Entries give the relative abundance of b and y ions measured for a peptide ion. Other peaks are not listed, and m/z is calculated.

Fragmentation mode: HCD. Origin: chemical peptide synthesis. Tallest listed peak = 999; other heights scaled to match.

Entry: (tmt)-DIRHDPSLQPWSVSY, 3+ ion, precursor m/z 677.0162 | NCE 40
182.081 460 y1
269.113 360 y2
307.695 20 b3(2+)
345.197 210 b1
376.224 20 b4(2+)
433.738 999 b5(2+)
458.281 20 b2
482.264 30 b6(2+)
525.780 260 b7(2+)
582.322 330 b8(2+)
614.382 40 b3
646.351 889 b9(2+)
694.878 80 b10(2+)
751.441 20 b4
787.917 30 b11(2+)
831.433 10 b12(2+)
866.468 210 b5
1163.637 40 b8
1291.696 50 b9

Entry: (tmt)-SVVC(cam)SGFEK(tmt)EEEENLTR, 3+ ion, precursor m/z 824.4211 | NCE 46
175.119 579 y1
276.167 120 y2
317.202 999 b1
389.251 70 y3
416.271 769 b2
503.294 230 y4
515.339 390 b3
632.336 160 y5
675.370 150 b4
726.900 20 b9(2+)
761.379 120 y6
762.402 110 b5
791.421 60 b10(2+)
819.423 170 b6
855.431 10 y12(2+)
855.942 30 b11(2+)
890.421 100 y7
920.464 20 b12(2+)
966.492 60 b7
1019.464 50 y8
1095.534 70 b8
1376.722 20 y9

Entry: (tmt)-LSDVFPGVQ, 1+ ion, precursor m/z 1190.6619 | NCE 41
147.076 40 y1
246.145 10 y2
343.254 80 b1
400.219 20 y4
430.286 60 b2
545.313 999 b3
644.382 90 b4
791.450 30 b5

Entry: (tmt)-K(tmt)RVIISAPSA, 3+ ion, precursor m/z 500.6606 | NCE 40
177.087 80 y2
274.140 250 y3
294.218 10 b1(2+)
372.268 70 b2(2+)
421.802 50 b3(2+)
478.344 150 b4(2+)
534.887 190 b5(2+)
578.403 999 b6(2+)
613.921 539 b7(2+)
662.447 10 b8(2+)
705.964 40 b9(2+)
955.682 10 b4

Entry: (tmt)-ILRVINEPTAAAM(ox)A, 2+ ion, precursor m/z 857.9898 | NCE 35
237.090 368 y2
308.127 137 y3
343.254 105 b1
379.165 32 y4
450.202 21 y5
456.338 95 b2
534.342 252 b7(2+)
582.869 158 b8(2+)
612.439 53 b3
633.393 400 b9(2+)
648.302 21 y7
668.911 725 b10(2+)
704.430 999 b11(2+)
739.948 620 b12(2+)
813.466 42 b13(2+)
824.592 42 b5
938.635 84 b6
1067.677 200 b7
1265.778 63 b9
1336.815 63 b10
1407.852 95 b11
1478.889 53 b12

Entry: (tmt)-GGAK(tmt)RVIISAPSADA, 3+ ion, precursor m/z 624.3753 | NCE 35
205.082 580 y2
276.119 64 y3
363.151 32 y4
460.204 322 y5
464.808 64 b5(2+)
570.885 97 b7(2+)
627.427 161 b8(2+)
670.943 548 b9(2+)
706.461 999 b10(2+)
754.987 97 b11(2+)
798.503 773 b12(2+)
834.022 290 b13(2+)
891.536 161 b14(2+)